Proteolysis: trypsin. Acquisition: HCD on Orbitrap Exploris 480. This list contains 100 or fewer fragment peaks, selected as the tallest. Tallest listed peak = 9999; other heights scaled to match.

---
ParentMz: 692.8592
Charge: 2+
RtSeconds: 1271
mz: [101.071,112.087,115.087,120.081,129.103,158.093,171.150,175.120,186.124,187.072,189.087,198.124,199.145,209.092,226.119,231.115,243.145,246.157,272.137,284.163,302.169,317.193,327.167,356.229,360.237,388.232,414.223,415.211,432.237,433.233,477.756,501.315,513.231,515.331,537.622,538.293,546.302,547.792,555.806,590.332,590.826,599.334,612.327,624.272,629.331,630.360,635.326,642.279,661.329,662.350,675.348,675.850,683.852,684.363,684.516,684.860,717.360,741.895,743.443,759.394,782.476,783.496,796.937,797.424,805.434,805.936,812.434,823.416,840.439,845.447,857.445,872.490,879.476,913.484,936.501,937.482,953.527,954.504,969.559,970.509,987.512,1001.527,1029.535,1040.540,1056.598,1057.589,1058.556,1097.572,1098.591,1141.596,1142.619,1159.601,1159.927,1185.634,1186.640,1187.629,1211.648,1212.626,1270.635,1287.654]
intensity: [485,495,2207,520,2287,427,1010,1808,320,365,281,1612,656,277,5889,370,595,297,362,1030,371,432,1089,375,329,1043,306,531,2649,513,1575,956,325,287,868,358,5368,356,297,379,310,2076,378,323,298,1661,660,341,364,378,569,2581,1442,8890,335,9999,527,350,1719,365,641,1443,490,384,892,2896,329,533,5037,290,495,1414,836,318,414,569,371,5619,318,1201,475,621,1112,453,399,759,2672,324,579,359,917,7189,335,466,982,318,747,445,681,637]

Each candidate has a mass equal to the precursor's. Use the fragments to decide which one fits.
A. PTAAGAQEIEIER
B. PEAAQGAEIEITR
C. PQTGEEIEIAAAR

C, which is PQTGEEIEIAAAR. Matches (b and y ions) = 3 for A, 2 for B and 16 for C.

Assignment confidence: 99%
Peaks accounted for:
175.120 → y1
246.157 → y2
317.193 → y3
388.232 → y4
501.315 → y5
630.360 → y6
743.443 → y7
872.490 → y8
1001.527 → y9
1058.556 → y10
1159.601 → y11
1287.654 → y12
226.119 → b2
327.167 → b3
513.231 → b5
642.279 → b6
158.093 → y1-NH3
1040.540 → y10-H2O
1141.596 → y11-H2O
1270.635 → y12-NH3
635.326 → y12-H2O++
209.092 → b2-NH3
624.272 → b6-H2O
198.124 → a2
683.852 → p-H2O++
101.071 → Imm-Q
112.087 → Imm-R-NH3